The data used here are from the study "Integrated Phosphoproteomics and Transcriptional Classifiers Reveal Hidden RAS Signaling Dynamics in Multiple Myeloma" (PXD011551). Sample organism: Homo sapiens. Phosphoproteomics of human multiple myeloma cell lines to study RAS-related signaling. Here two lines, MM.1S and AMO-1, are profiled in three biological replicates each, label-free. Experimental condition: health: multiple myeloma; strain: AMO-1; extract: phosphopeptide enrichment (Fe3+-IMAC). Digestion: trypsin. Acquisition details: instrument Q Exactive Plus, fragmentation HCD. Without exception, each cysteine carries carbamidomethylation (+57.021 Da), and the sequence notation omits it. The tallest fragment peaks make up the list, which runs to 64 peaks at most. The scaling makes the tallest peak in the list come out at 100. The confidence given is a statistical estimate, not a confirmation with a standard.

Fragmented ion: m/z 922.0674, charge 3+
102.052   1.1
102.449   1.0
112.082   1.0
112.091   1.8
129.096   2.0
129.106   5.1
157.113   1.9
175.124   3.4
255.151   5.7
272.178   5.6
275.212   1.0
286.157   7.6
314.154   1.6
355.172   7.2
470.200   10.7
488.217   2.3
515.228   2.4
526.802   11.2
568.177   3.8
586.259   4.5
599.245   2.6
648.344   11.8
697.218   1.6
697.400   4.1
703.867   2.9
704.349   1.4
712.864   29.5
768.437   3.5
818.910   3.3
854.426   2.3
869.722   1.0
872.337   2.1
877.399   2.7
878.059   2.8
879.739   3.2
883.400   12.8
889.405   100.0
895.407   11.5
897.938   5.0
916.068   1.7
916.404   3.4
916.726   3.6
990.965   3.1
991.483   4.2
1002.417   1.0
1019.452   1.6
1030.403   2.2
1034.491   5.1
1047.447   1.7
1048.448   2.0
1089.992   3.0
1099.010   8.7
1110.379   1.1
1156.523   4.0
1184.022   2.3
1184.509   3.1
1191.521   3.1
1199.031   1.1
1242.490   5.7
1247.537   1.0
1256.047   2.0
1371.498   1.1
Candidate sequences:
- RES[Phospho]DESGESAPDEGGEGARAPQSIPR, 0.90
Modifications: phosphorylation on S3 | Chemical formula: C106H171N36O49P | Intensity explained: 69% | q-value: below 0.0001 | Protein match: Autophagy-related protein 9A (ATG9A, Q7Z3C6) | Residues: 733-758 | Protein's organism: Homo sapiens | Neutral mass: 2763.180 Da
Peak labels: 889.405: precursor-H3PO4^3, 712.864: y14^2, 648.344: y13^2, 526.802: y10^2, 470.200: b4-H3PO4, 1099.010: y22^2, 355.172: b3-H3PO4, 1242.490: b12-H3PO4, 1034.491: y21^2, 897.938: y18^2, 697.400: y6, 1156.523: y23^2, 568.177: b4, 768.437: y7, 916.404: precursor-H2O^3 13C, 818.910: y16^2, 990.965: y20^2, 1089.992: y22-H2O^2, 703.867: y14-H2O^2, 599.245: b5-H3PO4, 854.426: y17^2, 1030.403: b10-H3PO4, 872.337: b8-H3PO4, 916.068: precursor-H2O^3, 697.218: b5, 704.349: y14-NH3^2, 1110.379: b10-H2O